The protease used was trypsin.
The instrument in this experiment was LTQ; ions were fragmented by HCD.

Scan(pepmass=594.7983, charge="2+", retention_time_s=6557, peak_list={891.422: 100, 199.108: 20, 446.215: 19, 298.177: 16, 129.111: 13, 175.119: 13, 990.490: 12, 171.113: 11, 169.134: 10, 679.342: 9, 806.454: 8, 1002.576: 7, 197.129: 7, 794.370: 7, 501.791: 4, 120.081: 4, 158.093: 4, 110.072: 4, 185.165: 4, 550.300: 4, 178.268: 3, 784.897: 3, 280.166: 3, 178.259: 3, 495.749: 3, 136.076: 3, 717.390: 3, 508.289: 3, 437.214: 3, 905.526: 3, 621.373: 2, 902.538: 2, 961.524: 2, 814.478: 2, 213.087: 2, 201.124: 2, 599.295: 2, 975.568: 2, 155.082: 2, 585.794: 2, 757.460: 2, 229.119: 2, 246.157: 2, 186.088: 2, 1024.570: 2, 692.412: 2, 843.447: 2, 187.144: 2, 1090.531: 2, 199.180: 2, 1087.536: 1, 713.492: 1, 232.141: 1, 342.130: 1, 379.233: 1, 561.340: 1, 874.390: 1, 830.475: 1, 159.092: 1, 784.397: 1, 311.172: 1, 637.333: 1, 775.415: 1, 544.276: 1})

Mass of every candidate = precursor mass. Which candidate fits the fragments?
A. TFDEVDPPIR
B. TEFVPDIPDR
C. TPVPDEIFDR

Which one? C, TPVPDEIFDR.

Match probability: 0.99
Marked peaks:
imm. F 120.08
y1-17 158.09
int(PV-28) 169.13
a2 171.11
y1 175.12
int(PV) 197.13
b2 199.11
int(PD) 213.09
b3-18 280.17
b3 298.18
int(PDE) 342.13
y3 437.21
y7^2 446.22
y8^2 495.75
y9^2 544.28
y4 550.30
prec-18^2 585.79
y5 679.34
y6 794.37
y7-17 874.39
y7 891.42
y8 990.49
y9 1087.54
Probable second peptide in the scan: NAPVNALGYLR (2+, m/z 594.33): b2 186.09, y4 508.29, y5 621.37, y6 692.41, y7 806.45, y8 905.53, y9 1002.58